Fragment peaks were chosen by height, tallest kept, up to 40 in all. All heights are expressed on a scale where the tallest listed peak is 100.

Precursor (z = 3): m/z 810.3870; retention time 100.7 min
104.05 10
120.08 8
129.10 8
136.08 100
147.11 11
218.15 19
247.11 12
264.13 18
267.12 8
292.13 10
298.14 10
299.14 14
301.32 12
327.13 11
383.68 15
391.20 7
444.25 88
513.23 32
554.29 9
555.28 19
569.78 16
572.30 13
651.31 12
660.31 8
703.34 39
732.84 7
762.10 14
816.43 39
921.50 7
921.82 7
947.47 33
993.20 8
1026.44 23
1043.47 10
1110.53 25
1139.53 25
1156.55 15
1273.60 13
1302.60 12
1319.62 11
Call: QYVGAAHGMAGIYYMLMQPEAK
Confidence: 99%
PTMs: none; Precursor error: +0.6 ppm; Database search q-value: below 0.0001; Source protein: LanC-like protein 2 (Lancl2, Q9JJK2); Position in protein: 258-279; Species: Mus musculus; Precursor neutral mass: 2428.139 Da; Order taken from the database: Q1-Y2, G4-G11, P19-E20
Explained peaks:
m/z 104.05: immonium M
m/z 129.10: y1-H2O
m/z 136.08: immonium Y
m/z 147.11: y1
m/z 218.15: y2
m/z 264.13: a2
m/z 292.13: b2
m/z 298.14: int. PEA
m/z 299.14: int. YY-CO
m/z 327.13: int. YY
m/z 383.68: b8-H2O²⁺
m/z 391.20: b3
m/z 444.25: y4
m/z 513.23: b11-H2O²⁺
m/z 554.29: y5-H2O
m/z 555.28: y5-NH3
m/z 569.78: b12-H2O²⁺
m/z 572.30: y5
m/z 651.31: b13-H2O²⁺
m/z 660.31: b13²⁺
m/z 703.34: y6
m/z 732.84: b14-H2O²⁺
m/z 816.43: y7
m/z 947.47: y8
m/z 1026.44: b11-NH3
m/z 1043.47: b11
m/z 1110.53: y9
m/z 1139.53: b12-NH3
m/z 1156.55: b12
m/z 1273.60: y10
m/z 1302.60: b13-NH3
m/z 1319.62: b13

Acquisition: Sample from Mus musculus. Experimental condition: strain: C57BL/10J; extract: SDS lysate, MED FASP LysC and trypsin digest. Peptides were generated by digestion with trypsin. MS2 spectra: HCD, acquired on Q Exactive HF.